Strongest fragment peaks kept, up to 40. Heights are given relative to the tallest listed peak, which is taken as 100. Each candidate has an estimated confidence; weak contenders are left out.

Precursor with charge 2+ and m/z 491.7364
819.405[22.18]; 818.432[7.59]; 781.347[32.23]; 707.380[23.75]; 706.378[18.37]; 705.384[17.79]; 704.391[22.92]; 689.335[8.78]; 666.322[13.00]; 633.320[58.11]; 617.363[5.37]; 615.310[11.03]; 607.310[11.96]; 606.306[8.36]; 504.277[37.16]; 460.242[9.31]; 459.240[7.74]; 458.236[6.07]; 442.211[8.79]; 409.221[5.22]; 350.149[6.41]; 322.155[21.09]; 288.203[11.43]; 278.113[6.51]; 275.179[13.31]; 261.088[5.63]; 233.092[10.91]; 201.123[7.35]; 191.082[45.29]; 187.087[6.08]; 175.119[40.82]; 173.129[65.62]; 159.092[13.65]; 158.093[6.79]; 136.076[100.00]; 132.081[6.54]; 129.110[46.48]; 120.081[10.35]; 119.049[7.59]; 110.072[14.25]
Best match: YWETVER, very high
Elemental formula: C45H63N11O14 | Calculated monoisotopic mass: 981.4556 Da | Precursor mass error: +2.7 ppm | Matched intensity: 50% | Bond coverage: 4 of 6 | Protein: Acetyl-coenzyme A synthetase 2-like, mitochondrial (ACSS1, Q9NUB1) | Residues: 372-378 | Measured neutral mass: 981.458 Da | Stretches of unproven order: T4-E6
Fragment assignments: 136.08 is imm Y, 173.13 is int TV-CO, 633.32 is y5, 175.12 is y1, 504.28 is y4, 819.41 is y6, 322.16 is a2, 159.09 is imm W, 615.31 is y5-H2O, 201.12 is int TV, 158.09 is y1-NH3, 350.15 is b2

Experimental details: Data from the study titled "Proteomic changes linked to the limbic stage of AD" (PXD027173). The sample was taken from Homo sapiens. Conditions of this sample: material: brain tissue, entorhinal cortex; clinical group: Alzheimer's disease (Braak stage III-IV); extract: NAS-d3 chemical acetylation, unenriched peptides (global proteome and acetylome). The digest was prepared with trypsin. MS/MS on Q Exactive HF, fragmentation by HCD.